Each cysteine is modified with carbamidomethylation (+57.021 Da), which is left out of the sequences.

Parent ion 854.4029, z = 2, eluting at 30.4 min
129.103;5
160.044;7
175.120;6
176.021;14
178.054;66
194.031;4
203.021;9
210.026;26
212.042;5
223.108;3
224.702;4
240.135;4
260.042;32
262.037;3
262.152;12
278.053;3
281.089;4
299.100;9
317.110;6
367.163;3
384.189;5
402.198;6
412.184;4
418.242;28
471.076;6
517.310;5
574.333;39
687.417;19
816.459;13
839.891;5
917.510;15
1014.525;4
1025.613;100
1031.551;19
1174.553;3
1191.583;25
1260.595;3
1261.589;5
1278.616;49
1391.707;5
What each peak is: y1 at 175.120, y2 at 262.152, b4-18 at 299.100, b4 at 317.110, b5-18 at 412.184, y4 at 418.242, y5 at 517.310, y6 at 574.333, y7 at 687.417, y8 at 816.459, y9 at 917.510, y10-17 at 1014.525, y10 at 1031.551, y11-17 at 1174.553, y11 at 1191.583, y12-18 at 1260.595, y12-17 at 1261.589, y12 at 1278.616, y13 at 1391.707
Top candidate: GDGSLSCNTEIGVGVSR, 0.99
Mods: only the fixed ones
Formula: C67H114N22O28S
Calculated mass: 1706.7894 Da
Mass error: +1.1 ppm
Matched intensity: 46%
From protein: Fibrillin-2 (FBN2, P35556)
Residues: 1587-1603
Protein's organism: Homo sapiens

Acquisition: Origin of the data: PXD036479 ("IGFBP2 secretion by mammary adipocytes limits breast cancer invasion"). The biological material was derived from Homo sapiens. Proteins were digested with trypsin. Spectra were recorded on Q Exactive HF using HCD fragmentation.